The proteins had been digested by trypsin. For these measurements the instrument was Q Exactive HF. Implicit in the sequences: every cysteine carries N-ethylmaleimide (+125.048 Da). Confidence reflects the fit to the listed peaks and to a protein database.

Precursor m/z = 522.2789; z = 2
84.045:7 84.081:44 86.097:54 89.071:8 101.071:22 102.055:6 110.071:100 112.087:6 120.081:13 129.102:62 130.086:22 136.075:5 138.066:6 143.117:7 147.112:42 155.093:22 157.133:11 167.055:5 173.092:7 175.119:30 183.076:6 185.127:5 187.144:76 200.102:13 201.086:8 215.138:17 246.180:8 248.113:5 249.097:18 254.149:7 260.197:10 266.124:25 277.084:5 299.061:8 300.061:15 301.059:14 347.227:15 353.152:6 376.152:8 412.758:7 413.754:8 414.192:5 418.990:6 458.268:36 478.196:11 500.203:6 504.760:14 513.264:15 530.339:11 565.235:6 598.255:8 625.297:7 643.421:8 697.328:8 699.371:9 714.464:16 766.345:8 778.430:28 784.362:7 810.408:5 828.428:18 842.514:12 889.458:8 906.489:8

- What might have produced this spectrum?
  HQSSGTVSLK (99%)

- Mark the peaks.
  immonium Q-NH3	84.045
immonium K-NH3	84.081
immonium L/I	86.097
immonium Q	101.071
immonium H	110.071
y1-H2O	129.102
y1-NH3	130.086
y1	147.112
b2-H2O	248.113
b2-NH3	249.097
y2	260.197
b2	266.124
y3	347.227
b3	353.152
parent-H2O^2	513.264
b6	598.255
b7	697.328
b8-H2O	766.345
y8	778.430
b8	784.362
y9-NH3	889.458
y9	906.489